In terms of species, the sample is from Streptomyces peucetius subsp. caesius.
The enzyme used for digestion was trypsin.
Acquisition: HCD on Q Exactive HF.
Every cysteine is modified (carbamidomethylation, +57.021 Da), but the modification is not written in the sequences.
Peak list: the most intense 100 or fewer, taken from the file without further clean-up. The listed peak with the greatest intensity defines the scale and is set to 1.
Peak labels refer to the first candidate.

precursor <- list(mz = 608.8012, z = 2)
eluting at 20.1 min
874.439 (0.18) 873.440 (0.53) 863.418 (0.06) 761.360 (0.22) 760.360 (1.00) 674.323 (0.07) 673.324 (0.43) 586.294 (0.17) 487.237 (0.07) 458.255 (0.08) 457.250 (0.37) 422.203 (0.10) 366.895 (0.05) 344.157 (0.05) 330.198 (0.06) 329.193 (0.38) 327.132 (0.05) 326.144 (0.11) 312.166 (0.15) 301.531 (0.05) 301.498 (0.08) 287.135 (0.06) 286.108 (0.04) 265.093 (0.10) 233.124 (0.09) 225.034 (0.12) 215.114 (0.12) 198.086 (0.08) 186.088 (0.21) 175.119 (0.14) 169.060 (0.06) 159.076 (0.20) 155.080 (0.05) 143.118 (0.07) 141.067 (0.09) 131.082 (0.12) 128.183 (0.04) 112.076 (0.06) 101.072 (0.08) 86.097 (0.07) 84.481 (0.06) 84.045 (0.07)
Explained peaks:
mz,ion
175.119,y1 +R
329.193,y3 +PG
586.294,y6 +EGA
673.324,y7 +S
873.440,y9 +LS
159.076,b2 +GT
344.157,b4 +GQ
215.114,y2-NH3
312.166,y3-NH3
141.067,b2-H2O
198.086,b3-H2O
326.144,b4-H2O
327.132,b4-NH3
131.082,a2
155.080,int PG
186.088,int GQ
287.135,int TGQ
84.045,imm(E-H2O)
86.097,imm(L/I)
101.072,imm(Q)
330.198,y3 isotope
674.323,y7 isotope
874.439,y9 isotope
Rank 1: GTGQLSSEGAPGR
How sure: near certain
Chemical formula: C48H81N17O20; Calculated monoisotopic mass: 1215.5844 Da; Cleavages seen: 6 of 12; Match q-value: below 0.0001; Order not shown by the fragments: G1-T2, G3-Q4, L5-S6, E8-A10, P11-G12